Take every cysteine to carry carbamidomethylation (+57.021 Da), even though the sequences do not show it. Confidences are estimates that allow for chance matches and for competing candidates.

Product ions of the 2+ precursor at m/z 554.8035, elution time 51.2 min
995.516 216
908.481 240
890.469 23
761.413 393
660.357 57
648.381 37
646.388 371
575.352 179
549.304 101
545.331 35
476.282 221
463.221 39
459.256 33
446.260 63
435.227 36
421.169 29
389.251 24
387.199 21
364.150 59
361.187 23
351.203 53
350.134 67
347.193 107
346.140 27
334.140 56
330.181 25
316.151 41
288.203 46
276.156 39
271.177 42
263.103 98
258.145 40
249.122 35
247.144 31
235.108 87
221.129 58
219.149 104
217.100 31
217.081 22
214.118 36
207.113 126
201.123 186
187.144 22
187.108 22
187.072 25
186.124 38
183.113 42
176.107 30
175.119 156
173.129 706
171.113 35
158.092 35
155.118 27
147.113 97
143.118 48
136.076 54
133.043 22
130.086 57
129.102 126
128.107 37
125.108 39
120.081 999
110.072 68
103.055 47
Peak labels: {"imm F": 120.081, "internal-AV-CO": 143.118, "y1-NH3": 158.092, "internal-AV": 171.113, "a2": 173.129, "y1": 175.119, "b2-H2O": 183.113, "internal-DA": 187.072, "internal-VS": 187.108, "b2": 201.123, "internal-SF-CO": 207.113, "internal-SF": 235.108, "internal-AVS": 258.145, "internal-FD": 263.103, "y2-NH3": 271.177, "y2": 288.203, "b3-H2O": 330.181, "internal-FDA": 334.140, "internal-SFD": 350.134, "y3": 389.251, "internal-SFDA": 421.169, "a4": 435.227, "y4-NH3": 459.256, "b4": 463.221, "y4": 476.282, "y5": 575.352, "y6": 646.388, "y7": 761.413, "y8-H2O": 890.469, "y8": 908.481, "y9": 995.516}
Best candidate: LSFDAVSTLR
Chance of being right: 99%
Molecular formula: C49H81N13O16
Calculated monoisotopic mass: 1107.5924 Da
Protein's organism: Homo sapiens
Measured neutral mass: 1107.592 Da
Order not fixed by the main ion series: none

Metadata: The specimen is from Homo sapiens. The sample: material: cell culture supernatant; extract: secreted protein fraction; treatment: interleukin 1-beta; method: data-dependent LC-MS/MS, Q Exactive, label-free. These are HCD spectra.